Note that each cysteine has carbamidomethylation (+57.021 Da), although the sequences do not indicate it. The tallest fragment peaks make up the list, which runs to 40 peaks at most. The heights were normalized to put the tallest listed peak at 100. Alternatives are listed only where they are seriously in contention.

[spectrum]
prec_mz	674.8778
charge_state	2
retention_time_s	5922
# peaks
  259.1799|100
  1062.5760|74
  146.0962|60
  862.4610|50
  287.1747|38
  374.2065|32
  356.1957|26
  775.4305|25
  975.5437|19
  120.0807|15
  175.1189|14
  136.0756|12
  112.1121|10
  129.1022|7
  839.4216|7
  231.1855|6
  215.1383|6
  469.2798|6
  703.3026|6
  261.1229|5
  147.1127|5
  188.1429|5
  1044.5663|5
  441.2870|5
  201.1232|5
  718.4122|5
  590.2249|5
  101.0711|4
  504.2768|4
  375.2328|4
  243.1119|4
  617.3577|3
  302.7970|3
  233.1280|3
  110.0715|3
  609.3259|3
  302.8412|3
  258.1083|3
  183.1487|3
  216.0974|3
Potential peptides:
  [Delta:H(2)C(2)]-IFSLSGTLETVR	70%
Observed mass: 1347.741 Da
Peak labels: a1 112.1121, F immonium 120.0807, y1 175.1189, internal SL 201.1232, internal TL 215.1383, a2 259.1799, b2 287.1747, b3-H2O 356.1957, b3 374.2065, y3 375.2328, b4-H2O 469.2798, y4 504.2768, y5 617.3577, y6 718.4122, y7 775.4305, y8 862.4610, y9 975.5437, y10-H2O 1044.5663, y10 1062.5760

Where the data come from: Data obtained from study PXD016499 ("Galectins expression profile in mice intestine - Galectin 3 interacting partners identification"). The sample originates from Mus musculus. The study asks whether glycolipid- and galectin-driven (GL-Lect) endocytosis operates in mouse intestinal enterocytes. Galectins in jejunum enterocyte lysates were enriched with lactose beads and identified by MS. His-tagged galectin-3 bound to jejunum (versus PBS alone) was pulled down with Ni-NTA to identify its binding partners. The sample was digested using trypsin. MS2 fragmentation method: HCD.